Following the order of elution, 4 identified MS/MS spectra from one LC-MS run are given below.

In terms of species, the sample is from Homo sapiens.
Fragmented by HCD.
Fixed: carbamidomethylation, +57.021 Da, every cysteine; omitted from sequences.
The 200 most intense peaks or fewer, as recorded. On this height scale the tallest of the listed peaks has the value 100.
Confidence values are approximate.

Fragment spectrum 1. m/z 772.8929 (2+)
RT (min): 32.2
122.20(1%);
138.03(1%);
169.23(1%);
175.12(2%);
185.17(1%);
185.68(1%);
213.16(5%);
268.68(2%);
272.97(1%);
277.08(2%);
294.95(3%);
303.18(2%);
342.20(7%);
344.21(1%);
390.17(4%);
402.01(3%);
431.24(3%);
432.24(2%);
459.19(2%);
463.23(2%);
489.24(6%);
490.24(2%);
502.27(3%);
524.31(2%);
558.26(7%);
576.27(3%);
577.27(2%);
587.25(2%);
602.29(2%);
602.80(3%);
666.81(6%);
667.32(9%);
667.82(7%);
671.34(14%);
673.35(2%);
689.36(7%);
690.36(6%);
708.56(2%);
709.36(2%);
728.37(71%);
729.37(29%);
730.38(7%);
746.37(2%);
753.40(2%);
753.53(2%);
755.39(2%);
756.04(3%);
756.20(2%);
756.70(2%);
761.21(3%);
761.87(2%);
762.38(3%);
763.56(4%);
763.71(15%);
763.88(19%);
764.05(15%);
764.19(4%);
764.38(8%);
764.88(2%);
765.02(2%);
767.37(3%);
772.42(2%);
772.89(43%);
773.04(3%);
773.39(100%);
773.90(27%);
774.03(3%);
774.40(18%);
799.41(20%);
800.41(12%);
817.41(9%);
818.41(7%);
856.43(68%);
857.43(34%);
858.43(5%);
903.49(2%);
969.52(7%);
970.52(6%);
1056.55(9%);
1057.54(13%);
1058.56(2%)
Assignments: 175.12 is y1, 303.18 is y2, 431.24 is y3, 502.27 is y4, 728.37 is y6, 799.41 is y7, 856.43 is y8, 969.52 is y9, 1056.55 is y10, 602.29 is y11^2, 666.81 is y12^2, 213.16 is b2, 342.20 is b3, 489.24 is b4, 576.27 is b5, 689.36 is b6, 746.37 is b7, 817.41 is b8, 558.26 is b5-18, 671.34 is b6-18, 185.17 is a2, 763.88 is precursor-18^2, 772.89 is precursor^2, 277.08 is internal EM[Oxidation], 390.17 is internal LEM[Oxidation], 432.24 is y3 13C, 490.24 is b4 13C, 577.27 is b5 13C, 667.32 is y12^2 13C, 667.82 is y12^2 13C2, 690.36 is b6 13C, 729.37 is y6 13C, 730.38 is y6 13C2, 764.38 is precursor-18^2 13C, 764.88 is precursor-18^2 13C2, 800.41 is y7 13C, 818.41 is b8 13C, 857.43 is y8 13C, 858.43 is y8 13C2, 970.52 is y9 13C
Proposed sequence: VLEM[Oxidation]SIGAPEAQQR
Certainty: 0.99

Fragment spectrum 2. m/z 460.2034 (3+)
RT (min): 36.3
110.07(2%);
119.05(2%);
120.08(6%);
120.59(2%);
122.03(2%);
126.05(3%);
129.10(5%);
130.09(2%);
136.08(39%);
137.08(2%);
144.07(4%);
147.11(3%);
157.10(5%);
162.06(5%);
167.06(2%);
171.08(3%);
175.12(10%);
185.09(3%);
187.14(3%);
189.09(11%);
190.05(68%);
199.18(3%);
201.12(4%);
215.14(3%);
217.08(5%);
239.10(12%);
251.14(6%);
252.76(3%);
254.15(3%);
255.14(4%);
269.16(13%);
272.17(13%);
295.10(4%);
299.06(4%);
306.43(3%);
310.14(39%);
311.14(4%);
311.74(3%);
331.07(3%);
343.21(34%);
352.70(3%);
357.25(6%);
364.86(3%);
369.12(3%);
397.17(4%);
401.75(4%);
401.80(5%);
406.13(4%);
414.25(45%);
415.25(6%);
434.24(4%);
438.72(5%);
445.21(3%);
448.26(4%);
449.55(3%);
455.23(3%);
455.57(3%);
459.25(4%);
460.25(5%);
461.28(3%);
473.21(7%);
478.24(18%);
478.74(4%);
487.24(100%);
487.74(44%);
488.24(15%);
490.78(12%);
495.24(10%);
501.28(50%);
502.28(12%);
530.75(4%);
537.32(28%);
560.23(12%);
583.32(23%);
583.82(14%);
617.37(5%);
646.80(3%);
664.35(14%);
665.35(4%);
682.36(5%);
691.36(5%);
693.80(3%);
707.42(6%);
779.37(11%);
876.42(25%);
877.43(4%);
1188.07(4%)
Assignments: 175.12 is y1, 272.17 is y2, 343.21 is y3, 414.25 is y4, 501.28 is y5, 251.14 is y5^2, 664.35 is y6, 779.37 is y7, 876.42 is y8, 438.72 is y8^2, 487.24 is y9^2, 530.75 is y10^2, 190.05 is b1, 406.13 is b3, 255.14 is y2-17, 478.24 is y9-18^2, 162.06 is a1, 157.10 is internal SP-28, 185.09 is internal SP, 189.09 is internal ES-28, 217.08 is internal ES, 310.14 is internal PPD, 397.17 is internal SPPD, 473.21 is internal PPDY, 136.08 is imm. Y, 137.08 is imm. Y 13C, 311.14 is internal PPD 13C, 478.74 is y9-18^2 13C, 487.74 is y9^2 13C, 488.24 is y9^2 13C2, 502.28 is y5 13C, 665.35 is y6 13C, 877.43 is y8 13C
Proposed sequence: [Acetyl]-M[Oxidation]ESPPDYSAAPR
Certainty: 0.99

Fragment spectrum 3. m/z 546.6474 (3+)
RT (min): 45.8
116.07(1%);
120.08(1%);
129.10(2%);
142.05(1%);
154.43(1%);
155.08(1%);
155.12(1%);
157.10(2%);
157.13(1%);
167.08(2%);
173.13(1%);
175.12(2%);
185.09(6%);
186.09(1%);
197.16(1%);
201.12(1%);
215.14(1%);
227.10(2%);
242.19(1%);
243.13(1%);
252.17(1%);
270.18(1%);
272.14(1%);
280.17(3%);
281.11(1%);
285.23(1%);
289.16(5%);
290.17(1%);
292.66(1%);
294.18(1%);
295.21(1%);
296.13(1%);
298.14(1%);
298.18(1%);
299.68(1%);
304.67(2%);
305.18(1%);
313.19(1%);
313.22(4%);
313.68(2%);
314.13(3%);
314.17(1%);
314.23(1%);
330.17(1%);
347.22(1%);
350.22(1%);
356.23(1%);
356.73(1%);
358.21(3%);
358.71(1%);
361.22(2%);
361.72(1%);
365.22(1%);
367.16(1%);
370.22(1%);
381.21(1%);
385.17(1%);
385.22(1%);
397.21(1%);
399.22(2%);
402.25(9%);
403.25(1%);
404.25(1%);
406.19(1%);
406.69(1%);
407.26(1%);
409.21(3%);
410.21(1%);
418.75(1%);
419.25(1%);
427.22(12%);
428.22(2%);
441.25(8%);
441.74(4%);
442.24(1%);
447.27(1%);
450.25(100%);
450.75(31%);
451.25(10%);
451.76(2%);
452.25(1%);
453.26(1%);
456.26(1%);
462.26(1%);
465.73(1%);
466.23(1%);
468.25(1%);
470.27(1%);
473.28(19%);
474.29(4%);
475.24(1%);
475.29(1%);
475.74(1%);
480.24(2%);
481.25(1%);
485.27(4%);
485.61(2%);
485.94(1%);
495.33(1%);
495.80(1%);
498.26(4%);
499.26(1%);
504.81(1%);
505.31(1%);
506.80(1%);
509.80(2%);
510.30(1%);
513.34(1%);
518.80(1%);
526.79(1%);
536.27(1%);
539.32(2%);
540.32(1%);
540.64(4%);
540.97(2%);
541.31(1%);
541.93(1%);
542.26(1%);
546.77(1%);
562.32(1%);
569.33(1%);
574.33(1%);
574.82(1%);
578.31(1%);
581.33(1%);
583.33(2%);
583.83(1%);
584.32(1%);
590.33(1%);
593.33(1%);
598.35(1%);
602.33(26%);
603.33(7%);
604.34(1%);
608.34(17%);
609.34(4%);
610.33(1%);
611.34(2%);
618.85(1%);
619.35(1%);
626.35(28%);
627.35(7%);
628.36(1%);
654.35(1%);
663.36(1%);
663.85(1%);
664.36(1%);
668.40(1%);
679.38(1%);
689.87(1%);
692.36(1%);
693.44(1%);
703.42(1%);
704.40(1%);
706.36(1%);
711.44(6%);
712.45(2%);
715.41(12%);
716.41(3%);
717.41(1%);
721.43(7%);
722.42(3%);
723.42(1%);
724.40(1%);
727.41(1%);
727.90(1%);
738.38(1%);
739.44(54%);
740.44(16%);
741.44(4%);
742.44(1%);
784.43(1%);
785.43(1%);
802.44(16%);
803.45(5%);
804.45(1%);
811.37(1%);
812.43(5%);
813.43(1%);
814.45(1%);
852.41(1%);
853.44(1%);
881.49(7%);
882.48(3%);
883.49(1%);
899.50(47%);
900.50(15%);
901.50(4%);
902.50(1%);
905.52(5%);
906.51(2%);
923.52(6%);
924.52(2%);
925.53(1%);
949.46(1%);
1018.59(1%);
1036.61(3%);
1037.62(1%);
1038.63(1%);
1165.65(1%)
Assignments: 175.12 is y1, 289.16 is y2, 402.25 is y3, 473.28 is y4, 602.33 is y5, 715.41 is y6, 358.21 is y6^2, 802.44 is y7, 899.50 is y8, 450.25 is y8^2, 506.80 is y9^2, 663.36 is y12^2, 242.19 is b2, 313.22 is b3, 539.32 is b5, 626.35 is b6, 313.68 is b6^2, 739.44 is b7, 370.22 is b7^2, 418.75 is b8^2, 923.52 is b9, 462.26 is b9^2, 1036.61 is b10, 518.80 is b10^2, 1165.65 is b11, 583.33 is b11^2, 618.85 is b12^2, 272.14 is y2-17, 385.22 is y3-17, 456.26 is y4-17, 584.32 is y5-18, 292.66 is y5-18^2, 784.43 is y7-18, 881.49 is y8-18, 441.25 is y8-18^2, 654.35 is y12-18^2, 689.87 is y13-18^2, 295.21 is b3-18, 608.34 is b6-18, 304.67 is b6-18^2, 721.43 is b7-18, 361.22 is b7-18^2, 905.52 is b9-18, 453.26 is b9-18^2, 1018.59 is b10-18, 509.80 is b10-18^2, 574.33 is b11-18^2, 610.33 is b12-17^2, 285.23 is a3, 598.35 is a6, 711.44 is a7, 540.64 is precursor-18^3, 157.10 is internal PS-28, 167.08 is internal PS-18, 173.13 is internal SI-28, 185.09 is internal PS, 201.12 is internal SI, 215.14 is internal LE-28, 227.10 is internal PE, 243.13 is internal LE, 280.17 is internal SIP-18, 296.13 is internal PES-18, 298.14 is internal APE, 298.18 is internal SIP, 314.13 is internal PES, 314.17 is internal LEA, 330.17 is internal ESI, 385.17 is internal APES, 427.22 is internal PESI, 498.26 is internal PSLEA, 611.34 is internal PSLEAL, 186.09 is internal PS 13C, 290.17 is y2 13C, 305.18 is b6-18^2 13C, 358.71 is y6^2 13C, 361.72 is b7-18^2 13C, 403.25 is y3 13C, 404.25 is y3 13C2, 419.25 is b8^2 13C, 428.22 is internal PESI 13C, 441.74 is y8-18^2 13C, 442.24 is y8-18^2 13C2, 450.75 is y8^2 13C, 451.25 is y8^2 13C2, 451.76 is y8^2 13C3, 474.29 is y4 13C, 475.29 is y4 13C2, 499.26 is internal PSLEA 13C, 510.30 is b10-18^2 13C, 540.32 is b5 13C, 540.97 is precursor-18^3 13C, 541.31 is precursor-18^3 13C2, 574.82 is b11-18^2 13C, 583.83 is b11^2 13C, 603.33 is y5 13C, 604.34 is y5 13C2, 609.34 is b6-18 13C, 619.35 is b12^2 13C, 627.35 is b6 13C, 628.36 is b6 13C2, 712.45 is a7 13C, 716.41 is y6 13C, 717.41 is y6 13C2, 722.42 is b7-18 13C, 740.44 is b7 13C, 741.44 is b7 13C2, 742.44 is b7 13C3, 785.43 is y7-18 13C, 803.45 is y7 13C, 804.45 is y7 13C2, 882.48 is y8-18 13C, 883.49 is y8-18 13C2, 900.50 is y8 13C, 901.50 is y8 13C2, 902.50 is y8 13C3, 906.51 is b9-18 13C, 924.52 is b9 13C, 925.53 is b9 13C2, 1037.62 is b10 13C
Proposed sequence: KIAPESIPSLEALNR
Certainty: 0.99

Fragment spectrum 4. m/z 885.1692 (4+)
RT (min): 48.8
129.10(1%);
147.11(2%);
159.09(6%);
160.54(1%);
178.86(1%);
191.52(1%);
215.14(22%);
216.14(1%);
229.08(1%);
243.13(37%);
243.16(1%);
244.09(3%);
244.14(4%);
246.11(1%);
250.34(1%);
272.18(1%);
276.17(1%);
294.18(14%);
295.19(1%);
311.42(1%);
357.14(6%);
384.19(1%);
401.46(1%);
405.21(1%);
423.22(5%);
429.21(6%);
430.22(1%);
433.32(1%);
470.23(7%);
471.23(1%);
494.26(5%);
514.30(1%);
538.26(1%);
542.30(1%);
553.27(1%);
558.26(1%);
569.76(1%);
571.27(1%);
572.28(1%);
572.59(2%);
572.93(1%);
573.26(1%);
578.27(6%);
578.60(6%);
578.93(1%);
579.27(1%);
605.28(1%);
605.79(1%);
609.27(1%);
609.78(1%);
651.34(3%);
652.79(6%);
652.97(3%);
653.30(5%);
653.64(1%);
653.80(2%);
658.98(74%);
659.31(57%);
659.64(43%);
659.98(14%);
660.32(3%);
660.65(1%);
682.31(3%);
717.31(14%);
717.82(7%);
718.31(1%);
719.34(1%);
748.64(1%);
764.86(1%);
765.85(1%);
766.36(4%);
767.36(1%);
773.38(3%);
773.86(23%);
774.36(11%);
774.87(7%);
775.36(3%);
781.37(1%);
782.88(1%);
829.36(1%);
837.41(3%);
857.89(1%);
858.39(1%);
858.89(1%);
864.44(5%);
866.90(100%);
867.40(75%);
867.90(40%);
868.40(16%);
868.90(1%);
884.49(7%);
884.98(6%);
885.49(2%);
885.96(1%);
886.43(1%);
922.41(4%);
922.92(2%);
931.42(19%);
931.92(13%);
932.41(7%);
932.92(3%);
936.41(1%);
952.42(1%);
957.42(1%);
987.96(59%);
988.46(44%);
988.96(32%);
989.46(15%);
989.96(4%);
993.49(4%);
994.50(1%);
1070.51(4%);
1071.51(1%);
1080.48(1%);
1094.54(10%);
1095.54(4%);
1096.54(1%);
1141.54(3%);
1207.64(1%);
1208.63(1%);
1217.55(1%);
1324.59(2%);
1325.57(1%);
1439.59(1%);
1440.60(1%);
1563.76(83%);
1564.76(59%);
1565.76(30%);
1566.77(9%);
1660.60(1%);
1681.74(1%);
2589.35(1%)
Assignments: 147.11 is y1, 294.18 is y2, 538.26 is y4, 651.34 is y5, 766.36 is y6, 837.41 is y7, 952.42 is y8, 1080.48 is y9, 1217.55 is y10, 609.27 is y10^2, 652.79 is y11^2, 717.31 is y12^2, 773.86 is y13^2, 866.90 is y14^2, 578.27 is y14^3, 931.42 is y15^2, 987.96 is y16^2, 658.98 is y16^3, 129.10 is y1-18, 276.17 is y2-18, 764.86 is y13-18^2, 857.89 is y14-18^2, 858.39 is y14-17^2, 922.41 is y15-18^2, 215.14 is internal IE-28, 243.13 is internal IE, 244.09 is internal QD, 429.21 is internal IEW, 542.30 is internal IEWL, 558.26 is internal EWLE, 159.09 is imm. W, 216.14 is internal IE-28 13C, 244.14 is internal IE 13C, 295.19 is y2 13C, 430.22 is internal IEW 13C, 578.60 is y14^3 13C, 578.93 is y14^3 13C2, 579.27 is y14^3 13C3, 609.78 is y10^2 13C, 659.31 is y16^3 13C, 659.64 is y16^3 13C2, 659.98 is y16^3 13C3, 717.82 is y12^2 13C, 767.36 is y6 13C, 774.36 is y13^2 13C, 858.89 is y14-17^2 13C, 867.40 is y14^2 13C, 867.90 is y14^2 13C2, 868.40 is y14^2 13C3, 931.92 is y15^2 13C, 988.46 is y16^2 13C, 988.96 is y16^2 13C2, 989.46 is y16^2 13C3
Proposed sequence: EDKETM[Oxidation]EKAVEEKIEWLESHQDADIEDFK
Certainty: 0.90